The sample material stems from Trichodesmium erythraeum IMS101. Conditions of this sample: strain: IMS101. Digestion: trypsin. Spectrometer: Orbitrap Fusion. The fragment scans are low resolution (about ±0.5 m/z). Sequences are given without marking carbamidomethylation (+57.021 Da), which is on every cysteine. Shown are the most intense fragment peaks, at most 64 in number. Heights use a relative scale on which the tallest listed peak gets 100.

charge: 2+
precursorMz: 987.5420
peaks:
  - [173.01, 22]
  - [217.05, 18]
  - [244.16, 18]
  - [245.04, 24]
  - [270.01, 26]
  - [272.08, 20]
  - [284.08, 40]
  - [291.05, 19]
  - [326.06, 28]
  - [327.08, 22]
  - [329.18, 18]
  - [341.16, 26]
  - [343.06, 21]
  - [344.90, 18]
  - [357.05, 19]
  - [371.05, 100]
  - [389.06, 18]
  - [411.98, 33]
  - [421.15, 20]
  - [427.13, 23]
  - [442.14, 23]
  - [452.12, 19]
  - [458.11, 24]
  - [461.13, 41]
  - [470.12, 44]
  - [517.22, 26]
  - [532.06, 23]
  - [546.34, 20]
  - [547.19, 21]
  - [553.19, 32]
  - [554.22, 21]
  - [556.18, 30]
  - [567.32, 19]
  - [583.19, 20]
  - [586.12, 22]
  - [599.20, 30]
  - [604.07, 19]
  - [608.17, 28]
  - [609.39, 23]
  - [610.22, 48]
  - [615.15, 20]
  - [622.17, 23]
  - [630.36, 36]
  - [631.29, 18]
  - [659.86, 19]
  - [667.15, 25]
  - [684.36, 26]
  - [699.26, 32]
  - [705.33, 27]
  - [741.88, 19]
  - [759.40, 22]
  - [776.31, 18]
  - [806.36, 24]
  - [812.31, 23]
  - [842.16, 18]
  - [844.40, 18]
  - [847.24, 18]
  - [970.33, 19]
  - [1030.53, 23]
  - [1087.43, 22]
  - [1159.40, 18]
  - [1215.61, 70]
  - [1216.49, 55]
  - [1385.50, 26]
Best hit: DTATVTGIGAGSIAELILSGK [99%]
Elemental formula: C85H148N22O31
Calculated monoisotopic mass: 1973.0681 Da
Precursor error: +0.7 ppm
From protein: Saccharopine dehydrogenase (Tery_4315, Q10WR4)
Order not fixed by the main ion series: D1-T2, A3-T4, V5-I8, G9-A10, S12-E15, S19-K21
Fragment matches: 291.05: y3 +SGK; 517.22: y5 +IL; 630.36: y6 +L; 1030.53: y10; 1087.43: y11 +G; 1215.61: y13 +GA; 217.05: b2 +DT; 389.06: b4 +AT; 270.01: b3-H2O; 371.05: b4-H2O; 470.12: b5-H2O; 759.40: y7 or b8; 631.29: y6+i; 1216.49: y13+i